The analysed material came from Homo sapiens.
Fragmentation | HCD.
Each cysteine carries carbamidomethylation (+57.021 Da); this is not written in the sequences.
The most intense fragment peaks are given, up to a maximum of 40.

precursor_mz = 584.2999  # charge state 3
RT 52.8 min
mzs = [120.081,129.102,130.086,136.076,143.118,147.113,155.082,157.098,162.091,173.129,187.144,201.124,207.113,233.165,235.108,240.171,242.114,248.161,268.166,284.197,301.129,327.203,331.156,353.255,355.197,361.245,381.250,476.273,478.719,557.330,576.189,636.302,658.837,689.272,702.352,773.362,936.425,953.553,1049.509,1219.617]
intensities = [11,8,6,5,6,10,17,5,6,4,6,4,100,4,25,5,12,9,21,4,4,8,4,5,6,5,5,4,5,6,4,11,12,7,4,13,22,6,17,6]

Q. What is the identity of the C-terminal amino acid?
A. Lysine, K.

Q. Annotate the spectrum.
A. 147.11 is y(1) +K, 248.16 is y(2) +T, 361.25 is y(3) +L, 476.27 is y(4) +D, 636.30 is y(5) +C, 773.36 is y(6) +H, 936.43 is y(7) +Y, 1049.51 is y(8) +I, 1219.62 is y(10) +GI, 658.84 is y(11)(2+) +P, 702.35 is y(12)(2+) +S, 235.11 is b(2) +SF, 129.10 is y(1)-H2O, 130.09 is y(1)-NH3, 207.11 is a(2), 155.08 is internal PG, 173.13 is internal LS-CO, 201.12 is internal LS, 242.11 is internal SPG, 268.17 is internal PGI, 284.20 is internal GII, 301.13 is internal YH, 355.20 is internal LSPG, 381.25 is internal PGII, 576.19 is internal YHCD, 120.08 is Imm-F, 136.08 is Imm-Y

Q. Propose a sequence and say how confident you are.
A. SFLSPGIIYHCDLTK
ID confidence: almost certain